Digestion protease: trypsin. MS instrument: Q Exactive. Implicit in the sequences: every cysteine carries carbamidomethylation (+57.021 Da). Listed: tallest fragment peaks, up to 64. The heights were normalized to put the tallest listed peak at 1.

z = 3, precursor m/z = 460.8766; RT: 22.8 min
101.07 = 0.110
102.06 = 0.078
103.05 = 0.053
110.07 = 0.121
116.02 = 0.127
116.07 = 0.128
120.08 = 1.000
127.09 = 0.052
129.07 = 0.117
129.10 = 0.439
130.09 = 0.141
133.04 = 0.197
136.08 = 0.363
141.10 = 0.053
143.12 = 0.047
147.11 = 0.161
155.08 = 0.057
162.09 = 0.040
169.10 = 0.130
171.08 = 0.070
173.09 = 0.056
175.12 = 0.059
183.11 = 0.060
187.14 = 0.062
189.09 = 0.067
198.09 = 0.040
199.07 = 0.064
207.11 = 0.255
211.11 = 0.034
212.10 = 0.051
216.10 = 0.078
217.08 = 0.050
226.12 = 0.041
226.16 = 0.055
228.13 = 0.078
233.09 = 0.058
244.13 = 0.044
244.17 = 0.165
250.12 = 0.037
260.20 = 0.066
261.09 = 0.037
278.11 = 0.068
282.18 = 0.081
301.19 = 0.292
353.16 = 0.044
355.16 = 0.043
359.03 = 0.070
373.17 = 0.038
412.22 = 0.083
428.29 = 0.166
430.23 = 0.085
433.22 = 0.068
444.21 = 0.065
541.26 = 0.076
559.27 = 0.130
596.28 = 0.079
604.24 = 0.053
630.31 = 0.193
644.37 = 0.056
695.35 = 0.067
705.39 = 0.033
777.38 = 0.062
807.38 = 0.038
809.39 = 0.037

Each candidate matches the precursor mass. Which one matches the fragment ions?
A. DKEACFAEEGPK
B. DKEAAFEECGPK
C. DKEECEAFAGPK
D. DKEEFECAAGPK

A fits best. b and y ions matched: 11 for A, 6 for B, 5 for C and 5 for D.

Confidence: near certain
Fragment matches:
  147.11 y1
  244.17 y2
  301.19 y3
  430.23 y4
  559.27 y5
  630.31 y6
  777.38 y7
  244.13 b2
  373.17 b3
  444.21 b4
  604.24 b5
  129.10 y1-H2O
  130.09 y1-NH3
  226.16 y2-H2O
  412.22 y4-H2O
  541.26 y5-H2O
  226.12 b2-H2O
  355.16 b3-H2O
  102.06 imm. E
  120.08 imm. F
  133.04 imm. C(cam)